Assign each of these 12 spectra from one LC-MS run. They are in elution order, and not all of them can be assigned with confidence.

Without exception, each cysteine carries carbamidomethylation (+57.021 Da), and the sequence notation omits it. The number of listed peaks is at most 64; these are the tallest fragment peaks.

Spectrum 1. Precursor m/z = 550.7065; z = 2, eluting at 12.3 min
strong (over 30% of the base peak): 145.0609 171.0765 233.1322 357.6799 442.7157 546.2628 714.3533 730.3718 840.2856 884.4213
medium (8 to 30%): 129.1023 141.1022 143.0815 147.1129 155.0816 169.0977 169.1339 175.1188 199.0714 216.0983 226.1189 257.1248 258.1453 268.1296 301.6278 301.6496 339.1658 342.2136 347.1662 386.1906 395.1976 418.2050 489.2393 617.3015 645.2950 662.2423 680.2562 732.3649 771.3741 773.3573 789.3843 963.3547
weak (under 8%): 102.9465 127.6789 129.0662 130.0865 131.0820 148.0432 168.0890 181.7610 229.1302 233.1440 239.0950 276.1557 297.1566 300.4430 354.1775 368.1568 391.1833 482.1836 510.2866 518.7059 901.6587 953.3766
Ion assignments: 147.1129 y1+ +K, 276.1557 y2+ +E, 391.1833 y3+ +D, 680.2562 y5+ +EC, 840.2856 y6+ +C, 953.3766 y7+ +I, 129.1023 y1-H2O+, 130.0865 y1-NH3+, 258.1453 y2-H2O+, 662.2423 y5-H2O+, 233.1322 a2+, 518.7059 precursor-CH4SO++
Candidate sequences:
#1 M[Oxidation]ICECDEK [probable]
Modified residues: oxidation on M1; Calculated monoisotopic mass: 1099.3984 Da; Mass error: +0.0 ppm; Cleavages seen: 6 of 7; Neutral mass: 1099.398 Da; Residues whose order the peaks leave open: E4-C5

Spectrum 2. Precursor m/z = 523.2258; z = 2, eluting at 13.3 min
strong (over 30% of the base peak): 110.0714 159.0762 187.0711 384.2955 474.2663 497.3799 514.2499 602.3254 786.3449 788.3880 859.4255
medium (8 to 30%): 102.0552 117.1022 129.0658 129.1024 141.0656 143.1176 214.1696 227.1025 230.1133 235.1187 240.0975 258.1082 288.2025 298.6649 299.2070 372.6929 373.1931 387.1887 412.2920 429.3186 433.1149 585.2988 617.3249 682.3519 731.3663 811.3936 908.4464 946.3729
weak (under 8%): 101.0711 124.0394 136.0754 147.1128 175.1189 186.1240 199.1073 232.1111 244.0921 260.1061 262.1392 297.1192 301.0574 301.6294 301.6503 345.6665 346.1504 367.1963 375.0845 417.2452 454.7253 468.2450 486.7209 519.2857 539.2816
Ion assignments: 147.1128 y1+ +K, 367.1963 y3+ +GY, 468.2450 y4+ +T, 539.2816 y5+ +A, 786.3449 y7+ +SC, 946.3729 y8+ +C, 260.1061 b2+ +VC, 129.1024 y1-H2O+, 232.1111 a2+, 136.0754 immonium Y
Candidate sequences:
#1 VCSCATGYK [probable]
Modified residues: only the fixed ones; Calculated monoisotopic mass: 1044.4369 Da; Mass error: +0.2 ppm; Cleavages seen: 6 of 8; Neutral mass: 1044.437 Da; Residues whose order the peaks leave open: S3-C4, G7-Y8

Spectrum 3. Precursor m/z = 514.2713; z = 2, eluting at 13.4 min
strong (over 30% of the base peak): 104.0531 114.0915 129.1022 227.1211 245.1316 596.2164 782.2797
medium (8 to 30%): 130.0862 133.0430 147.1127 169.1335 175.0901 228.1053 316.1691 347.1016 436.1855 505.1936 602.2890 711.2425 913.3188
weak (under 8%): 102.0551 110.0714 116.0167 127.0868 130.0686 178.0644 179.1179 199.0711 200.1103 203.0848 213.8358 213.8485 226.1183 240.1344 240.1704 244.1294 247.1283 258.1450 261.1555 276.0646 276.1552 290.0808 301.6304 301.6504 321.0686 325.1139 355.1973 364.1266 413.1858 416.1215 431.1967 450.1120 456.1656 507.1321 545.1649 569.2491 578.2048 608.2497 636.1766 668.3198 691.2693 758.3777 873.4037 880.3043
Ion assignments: 147.1127 y1+ +K, 261.1555 y2+ +N, 456.1656 b4+, 569.2491 b5+ +I, 668.3198 b6+ +V, 129.1022 y1-H2O+, 130.0862 y1-NH3+, 244.1294 y2-NH3+, 133.0430 a1+, 110.0714 immonium H
Candidate sequences:
#1 CSAHIVVNK [probable]
Modified residues: only the fixed ones; Calculated monoisotopic mass: 1026.5280 Da; Mass error: -0.0 ppm; Cleavages seen: 5 of 8; Neutral mass: 1026.528 Da; Residues whose order the peaks leave open: C1-H4

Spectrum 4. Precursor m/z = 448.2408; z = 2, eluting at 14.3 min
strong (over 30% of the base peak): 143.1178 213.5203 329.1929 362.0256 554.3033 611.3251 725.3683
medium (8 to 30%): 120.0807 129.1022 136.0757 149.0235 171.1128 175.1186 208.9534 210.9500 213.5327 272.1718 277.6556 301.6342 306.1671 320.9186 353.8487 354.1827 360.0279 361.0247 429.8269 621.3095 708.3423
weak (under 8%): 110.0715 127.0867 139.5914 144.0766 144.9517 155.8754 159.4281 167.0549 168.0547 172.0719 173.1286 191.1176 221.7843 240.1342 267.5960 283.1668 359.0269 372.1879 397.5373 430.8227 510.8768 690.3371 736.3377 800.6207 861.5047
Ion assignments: 175.1186 y1+ +R, 272.1718 y2+ +P, 329.1929 y3+ +G, 554.3033 y5+ +PQ, 277.6556 y5++, 611.3251 y6+ +G, 306.1671 y6++, 725.3683 y7+ +N, 171.1128 b2+ +GL, 708.3423 y7-NH3+, 143.1178 a2+, 144.0766 internal NG-CO, 172.0719 internal NG
Candidate sequences:
#1 GLNGPQGPR [confident]
Modified residues: none; Calculated monoisotopic mass: 894.4672 Da; Mass error: -0.1 ppm; Cleavages seen: 6 of 8; Neutral mass: 894.467 Da; Residues whose order the peaks leave open: G1-L2, P5-Q6

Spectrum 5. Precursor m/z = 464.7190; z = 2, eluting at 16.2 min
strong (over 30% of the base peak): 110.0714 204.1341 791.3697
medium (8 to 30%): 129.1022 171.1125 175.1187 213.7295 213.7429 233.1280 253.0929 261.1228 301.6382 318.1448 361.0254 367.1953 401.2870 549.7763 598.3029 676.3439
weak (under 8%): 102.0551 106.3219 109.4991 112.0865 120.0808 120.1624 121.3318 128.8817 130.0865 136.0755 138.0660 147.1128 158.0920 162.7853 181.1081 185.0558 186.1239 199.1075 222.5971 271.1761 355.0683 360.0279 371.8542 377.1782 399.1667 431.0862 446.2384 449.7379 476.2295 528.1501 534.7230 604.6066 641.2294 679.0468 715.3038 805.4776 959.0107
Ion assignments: 175.1187 y1+ +R, 401.2870 y3+ +LL, 676.3439 y5+ +CD, 791.3697 y6+ +D, 253.0929 b2+ +HD, 528.1501 b4+ +CD, 641.2294 b5+ +L, 158.0920 y1-NH3+, 271.1761 y2-NH3+, 110.0714 immonium H, 112.0865 immonium R-NH3
Candidate sequences:
#1 HDCDLLR [likely]
Neutral mass: 927.423 Da

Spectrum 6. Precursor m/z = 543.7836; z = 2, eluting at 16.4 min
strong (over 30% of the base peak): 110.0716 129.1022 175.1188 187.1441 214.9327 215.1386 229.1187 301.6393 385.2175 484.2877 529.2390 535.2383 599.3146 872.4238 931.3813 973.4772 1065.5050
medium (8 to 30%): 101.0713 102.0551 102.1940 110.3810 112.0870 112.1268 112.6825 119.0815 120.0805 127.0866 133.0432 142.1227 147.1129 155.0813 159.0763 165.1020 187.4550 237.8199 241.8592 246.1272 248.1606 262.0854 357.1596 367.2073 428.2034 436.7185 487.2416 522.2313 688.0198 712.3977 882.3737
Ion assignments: 147.1129 y1+ +K, 248.1606 y2+ +T, 385.2175 y3+ +H, 484.2877 y4+ +V, 599.3146 y5+ +D, 712.3977 y6+ +I, 872.4238 y7+ +C, 436.7185 y7++, 973.4772 y8+ +T, 487.2416 y8++, 215.1386 b2+ +IT, 129.1022 y1-H2O+, 367.2073 y3-H2O+, 428.2034 y7-NH3++, 357.1596 b3-H2O+, 187.1441 a2+, 110.0716 immonium H, 133.0432 immonium C(cam)
Candidate sequences:
#1 ITCIDVHTK [confident]
Modified residues: only the fixed ones; Calculated monoisotopic mass: 1085.5539 Da; Mass error: -1.2 ppm; Cleavages seen: 8 of 8; Neutral mass: 1085.553 Da; Residues whose order the peaks leave open: none

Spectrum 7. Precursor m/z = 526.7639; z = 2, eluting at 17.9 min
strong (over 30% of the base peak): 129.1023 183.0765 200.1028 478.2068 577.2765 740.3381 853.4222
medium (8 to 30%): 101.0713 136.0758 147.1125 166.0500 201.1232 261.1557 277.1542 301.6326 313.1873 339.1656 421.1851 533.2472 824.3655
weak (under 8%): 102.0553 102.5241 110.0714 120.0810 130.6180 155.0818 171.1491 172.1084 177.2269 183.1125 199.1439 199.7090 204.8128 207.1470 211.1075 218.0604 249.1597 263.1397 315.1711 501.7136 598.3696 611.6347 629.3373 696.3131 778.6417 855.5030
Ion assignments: 147.1125 y1+ +K, 261.1557 y2+ +N, 421.1851 y3+ +C, 478.2068 y4+ +G, 577.2765 y5+ +V, 740.3381 y6+ +Y, 853.4222 y7+ +L, 200.1028 b2+ +AQ, 313.1873 b3+ +L, 129.1023 y1-H2O+, 183.0765 b2-NH3+, 172.1084 a2+, 218.0604 internal GC, 249.1597 internal LY-CO, 263.1397 internal YV, 277.1542 internal LY, 101.0713 immonium Q, 136.0758 immonium Y
Candidate sequences:
#1 AQLYVGCNK [confident]
Modified residues: only the fixed ones; Calculated monoisotopic mass: 1051.5121 Da; Mass error: +1.1 ppm; Cleavages seen: 7 of 8; Neutral mass: 1051.513 Da; Residues whose order the peaks leave open: A1-Q2

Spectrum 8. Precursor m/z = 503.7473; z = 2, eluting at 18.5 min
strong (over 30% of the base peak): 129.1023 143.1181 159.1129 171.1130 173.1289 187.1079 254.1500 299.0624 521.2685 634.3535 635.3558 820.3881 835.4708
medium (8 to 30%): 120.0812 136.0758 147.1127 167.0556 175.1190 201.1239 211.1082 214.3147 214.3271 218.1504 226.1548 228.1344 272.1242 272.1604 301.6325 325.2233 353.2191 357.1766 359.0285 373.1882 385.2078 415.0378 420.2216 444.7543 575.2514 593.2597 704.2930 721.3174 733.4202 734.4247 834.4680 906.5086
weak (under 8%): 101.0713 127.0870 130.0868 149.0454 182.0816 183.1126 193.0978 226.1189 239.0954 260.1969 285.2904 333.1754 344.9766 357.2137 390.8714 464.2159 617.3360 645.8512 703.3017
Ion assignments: 147.1127 y1+ +K, 218.1504 y2+ +A, 333.1754 y3+ +D, 464.2159 y4+ +M, 593.2597 y5+ +E, 721.3174 y6+ +Q, 820.3881 y7+ +V, 187.1079 b2+ +SV, 129.1023 y1-H2O+, 130.0868 y1-NH3+, 201.1239 y2-NH3+, 575.2514 y5-H2O+, 703.3017 y6-H2O+, 704.2930 y6-NH3+, 159.1129 a2+, 357.1766 internal VQE, 101.0713 immonium Q
Candidate sequences:
#1 SVVQEMDAK [confident]
Modified residues: none; Calculated monoisotopic mass: 1005.4801 Da; Mass error: -0.0 ppm; Cleavages seen: 7 of 8; Neutral mass: 1005.480 Da; Residues whose order the peaks leave open: S1-V2

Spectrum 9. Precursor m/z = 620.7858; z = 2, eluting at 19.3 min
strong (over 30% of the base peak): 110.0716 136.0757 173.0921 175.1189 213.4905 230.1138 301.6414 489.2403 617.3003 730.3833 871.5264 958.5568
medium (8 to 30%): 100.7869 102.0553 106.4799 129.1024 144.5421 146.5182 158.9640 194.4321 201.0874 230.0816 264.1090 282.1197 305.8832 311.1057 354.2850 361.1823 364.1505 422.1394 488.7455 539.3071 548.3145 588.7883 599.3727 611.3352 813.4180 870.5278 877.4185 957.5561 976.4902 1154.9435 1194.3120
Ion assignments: 175.1189 y1+ +R, 361.1823 y3+ +AD, 489.2403 y4+ +Q, 617.3003 y5+ +Q, 730.3833 y6+ +L, 877.4185 y7+ +M[Oxidation], 201.0874 b2+ +AE, 364.1505 b3+ +Y, 813.4180 y7-CH4SO+, 976.4902 y8-CH4SO+, 173.0921 a2+, 588.7883 precursor-CH4SO++, 102.0553 immonium E, 136.0757 immonium Y
Candidate sequences:
#1 AEYM[Oxidation]LQQADR [confident]
Modified residues: oxidation on M4; Calculated monoisotopic mass: 1239.5554 Da; Mass error: +1.3 ppm; Cleavages seen: 7 of 9; Neutral mass: 1239.557 Da; Residues whose order the peaks leave open: A1-E2, A8-D9

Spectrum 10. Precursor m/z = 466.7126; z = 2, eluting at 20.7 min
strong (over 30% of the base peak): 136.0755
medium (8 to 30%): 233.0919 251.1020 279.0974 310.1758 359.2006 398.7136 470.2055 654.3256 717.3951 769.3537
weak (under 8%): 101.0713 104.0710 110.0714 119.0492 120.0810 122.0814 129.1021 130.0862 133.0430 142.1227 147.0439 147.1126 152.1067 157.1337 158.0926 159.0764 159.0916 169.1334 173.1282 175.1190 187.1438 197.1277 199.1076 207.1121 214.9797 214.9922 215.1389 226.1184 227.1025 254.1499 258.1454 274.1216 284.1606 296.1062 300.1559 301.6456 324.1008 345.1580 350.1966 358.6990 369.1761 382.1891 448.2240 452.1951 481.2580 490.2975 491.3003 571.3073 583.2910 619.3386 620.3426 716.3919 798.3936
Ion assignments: 147.1126 y1+ +K, 310.1758 y2+ +Y, 470.2055 y3+ +C, 583.2910 y4+ +I, 654.3256 y5+ +A, 769.3537 y6+ +D, 279.0974 b2+ +YD, 129.1021 y1-H2O+, 130.0862 y1-NH3+, 452.1951 y3-H2O+, 251.1020 a2+, 274.1216 internal IC, 296.1062 internal CY-CO, 300.1559 internal DAI, 324.1008 internal CY, 345.1580 internal AIC, 133.0430 immonium C(cam), 136.0755 immonium Y
Candidate sequences:
#1 YDAICYK [probable]
Modified residues: only the fixed ones; Calculated monoisotopic mass: 931.4110 Da; Mass error: -0.3 ppm; Cleavages seen: 6 of 6; Neutral mass: 931.411 Da; Residues whose order the peaks leave open: none

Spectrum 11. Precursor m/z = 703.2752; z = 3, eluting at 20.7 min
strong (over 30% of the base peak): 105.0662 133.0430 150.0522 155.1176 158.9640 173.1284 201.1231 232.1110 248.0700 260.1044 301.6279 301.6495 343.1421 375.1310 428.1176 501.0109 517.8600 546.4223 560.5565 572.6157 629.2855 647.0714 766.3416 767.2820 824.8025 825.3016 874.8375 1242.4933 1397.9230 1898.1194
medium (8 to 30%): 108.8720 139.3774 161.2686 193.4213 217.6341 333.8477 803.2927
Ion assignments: 629.2855 y5+, 766.3416 y6+ +H, 1242.4933 y10+, 767.2820 y12++ +MC, 824.8025 y13++ +D, 201.1231 b2+ +LS, 343.1421 b3-H2O+, 173.1284 a2+, 375.1310 internal CVD, 133.0430 immonium C(cam), 825.3016 y13++ 13C
Candidate sequences:
#1 LSCVDMCTEMDHGCQHK [probable]
Modified residues: only the fixed ones; Calculated monoisotopic mass: 2106.8050 Da; Mass error: -0.6 ppm; Cleavages seen: 6 of 16; Neutral mass: 2106.804 Da; Residues whose order the peaks leave open: L1-S2, C3-V4, M6-C7, T8-D11, G13-K17

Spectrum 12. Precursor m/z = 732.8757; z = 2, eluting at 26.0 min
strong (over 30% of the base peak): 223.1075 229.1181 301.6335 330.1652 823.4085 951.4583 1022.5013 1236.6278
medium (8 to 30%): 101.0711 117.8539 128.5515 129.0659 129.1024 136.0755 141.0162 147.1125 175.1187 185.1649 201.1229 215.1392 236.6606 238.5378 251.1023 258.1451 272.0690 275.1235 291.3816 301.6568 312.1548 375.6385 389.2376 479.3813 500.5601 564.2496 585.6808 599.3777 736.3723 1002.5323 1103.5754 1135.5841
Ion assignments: 175.1187 y1+ +R, 736.3723 y6+, 823.4085 y7+ +S, 951.4583 y8+ +Q, 1022.5013 y9+ +A, 1135.5841 y10+ +L, 1236.6278 y11+ +T, 229.1181 b2+ +VE, 330.1652 b3+ +T, 312.1548 b3-H2O+, 201.1229 a2+, 215.1392 internal TL, 101.0711 immonium Q, 136.0755 immonium Y
Candidate sequences:
#1 VETLAQSANNVYR [confident]
Modified residues: none; Calculated monoisotopic mass: 1463.7369 Da; Mass error: -0.0 ppm; Cleavages seen: 7 of 12; Neutral mass: 1463.737 Da; Residues whose order the peaks leave open: V1-E2, A8-Y12

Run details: In terms of species, the sample is from Xenopus laevis. The proteins were cleaved with trypsin. Instrument: Q Exactive HF-X, HCD.